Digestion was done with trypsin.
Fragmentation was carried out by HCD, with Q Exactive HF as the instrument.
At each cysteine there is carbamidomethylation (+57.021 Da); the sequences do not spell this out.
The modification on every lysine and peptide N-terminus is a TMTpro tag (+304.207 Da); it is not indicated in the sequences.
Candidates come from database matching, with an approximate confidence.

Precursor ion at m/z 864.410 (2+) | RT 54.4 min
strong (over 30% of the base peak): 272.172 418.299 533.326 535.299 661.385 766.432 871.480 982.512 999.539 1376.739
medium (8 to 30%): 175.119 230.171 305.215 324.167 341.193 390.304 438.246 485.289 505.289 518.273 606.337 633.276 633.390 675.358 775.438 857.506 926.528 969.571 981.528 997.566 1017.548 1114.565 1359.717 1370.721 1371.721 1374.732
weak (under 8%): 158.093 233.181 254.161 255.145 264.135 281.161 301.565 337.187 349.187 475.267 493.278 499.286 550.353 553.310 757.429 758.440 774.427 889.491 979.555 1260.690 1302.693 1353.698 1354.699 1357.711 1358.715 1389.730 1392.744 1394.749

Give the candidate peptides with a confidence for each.
LDQPVS(ph)APPS(ph)PR
Confidence in the match: 0.99

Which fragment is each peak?
175.119: y1+ +R
272.172: y2+ +P
633.276: y5+ +PPS(ph)
418.299: b1+ +L
533.326: b2+ +D
661.385: b3+ +Q
758.440: b4+ +P
857.506: b5+ +V
158.093: y1-NH3+
254.161: y2-H2O+
255.145: y2-NH3+
341.193: y3-H3PO4+
438.246: y4-H3PO4+
535.299: y5-H3PO4+
606.337: y6-H3PO4+
926.528: b6-H3PO4+
997.566: b7-H3PO4+
390.304: a1+
633.390: a3+
305.215: cleaved tag

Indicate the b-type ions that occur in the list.
b1, b2, b3, b4 and b5.